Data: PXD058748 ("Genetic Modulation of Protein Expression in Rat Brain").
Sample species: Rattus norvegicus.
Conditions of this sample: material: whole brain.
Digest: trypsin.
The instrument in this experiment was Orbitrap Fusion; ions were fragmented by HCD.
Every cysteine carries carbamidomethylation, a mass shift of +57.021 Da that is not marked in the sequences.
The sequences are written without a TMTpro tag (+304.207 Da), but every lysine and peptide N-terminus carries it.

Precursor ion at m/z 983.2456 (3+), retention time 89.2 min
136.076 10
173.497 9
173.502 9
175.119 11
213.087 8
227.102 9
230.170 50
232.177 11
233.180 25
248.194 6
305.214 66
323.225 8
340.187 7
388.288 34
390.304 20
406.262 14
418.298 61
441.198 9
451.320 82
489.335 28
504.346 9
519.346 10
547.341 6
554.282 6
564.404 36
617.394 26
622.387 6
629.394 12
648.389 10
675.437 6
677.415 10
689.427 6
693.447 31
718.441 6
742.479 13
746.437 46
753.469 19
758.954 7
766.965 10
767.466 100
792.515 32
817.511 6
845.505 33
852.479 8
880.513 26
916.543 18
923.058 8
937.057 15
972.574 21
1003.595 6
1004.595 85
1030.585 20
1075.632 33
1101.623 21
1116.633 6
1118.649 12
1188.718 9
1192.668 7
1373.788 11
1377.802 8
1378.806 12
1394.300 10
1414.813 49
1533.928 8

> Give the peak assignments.
767.466 (b(9)^2); 1004.595 (y(6)); 451.320 (y(1)); 305.214 (tag ion); 418.298 (b(1)); 1414.813 (y(10)); 746.437 (b(4)); 564.404 (y(2)); 1075.632 (y(7)); 845.505 (b(5)); 792.515 (y(4)); 693.447 (y(3)); 489.335 (b(2)); 880.513 (b(11)^2); 617.394 (b(3)); 972.574 (b(13)^2); 1101.623 (b(8)); 1030.585 (b(7)); 390.304 (a(1)); 916.543 (b(6)); 937.057 (b(12)^2); 227.102 (int. PE); 504.346 (int. AK); 441.198 (int. PDVE); 1188.718 (y(8)); 1533.928 (b(9)); 213.087 (int. PD); 1192.668 (b(17)^2); 340.187 (int. PEI); 758.954 (b(9)-17^2); 817.511 (a(5)); 689.427 (int. ANAK); 554.282 (int. PDVEL); 675.437 (y(3)-18); 718.441 (a(4))

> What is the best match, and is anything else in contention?
LAQEVANAKPEIAPDVELK, 99%

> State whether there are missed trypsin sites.
None present.

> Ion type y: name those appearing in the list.
y1, y2, y3, y4, y6, y7, y8 and y10.